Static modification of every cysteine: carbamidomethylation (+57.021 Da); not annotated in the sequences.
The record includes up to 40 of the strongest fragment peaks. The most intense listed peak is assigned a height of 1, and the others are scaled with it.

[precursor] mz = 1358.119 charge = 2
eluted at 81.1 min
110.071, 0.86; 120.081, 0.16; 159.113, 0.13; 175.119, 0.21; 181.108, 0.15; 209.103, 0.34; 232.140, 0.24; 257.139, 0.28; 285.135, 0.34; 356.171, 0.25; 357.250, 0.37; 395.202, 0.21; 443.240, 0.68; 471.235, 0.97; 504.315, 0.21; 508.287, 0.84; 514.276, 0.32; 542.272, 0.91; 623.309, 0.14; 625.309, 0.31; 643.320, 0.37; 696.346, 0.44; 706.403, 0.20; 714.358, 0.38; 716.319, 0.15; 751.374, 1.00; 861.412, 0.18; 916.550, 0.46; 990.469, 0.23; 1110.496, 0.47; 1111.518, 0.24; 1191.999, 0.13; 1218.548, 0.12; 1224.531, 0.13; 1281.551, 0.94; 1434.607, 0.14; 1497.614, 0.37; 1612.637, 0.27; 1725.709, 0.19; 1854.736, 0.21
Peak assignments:
m/z 175.119: y1 +R
m/z 232.140: y2 +G
m/z 395.202: y3 +Y
m/z 508.287: y4 +I
m/z 623.309: y5 +D
m/z 751.374: y6 +Q
m/z 471.235: b4
m/z 542.272: b5 +A
m/z 643.320: b6 +T
m/z 714.358: b7 +A
m/z 990.469: b9 +FE
m/z 625.309: b6-H2O
m/z 696.346: b7-H2O
m/z 159.113: a2
m/z 443.240: a4
m/z 514.276: a5
m/z 181.108: int(HA-CO)
m/z 209.103: int(HA)
m/z 257.139: int(FH-CO)
m/z 285.135: int(FH)
m/z 356.171: int(FHA)
m/z 716.319: int(PFDQDI)
m/z 110.071: imm H
m/z 120.081: imm F
Candidate: SVFHATAFELDTDGNPFDQDIYGR
Match probability: 0.99
Modified residues: none
Elemental formula: C121H171N31O41
From protein: Serpin H1 (SERPINH1, P50454)
Position in protein: 350-373
Species: Homo sapiens

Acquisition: Species of origin: Homo sapiens. Sample details: clinical group: histologically normal; time: fetal; material: placenta; extract: basic reversed-phase peptide fractionation; method: basic reversed-phase fractionation, LTQ Orbitrap Elite; fraction: 22. The fragmentation method was HCD.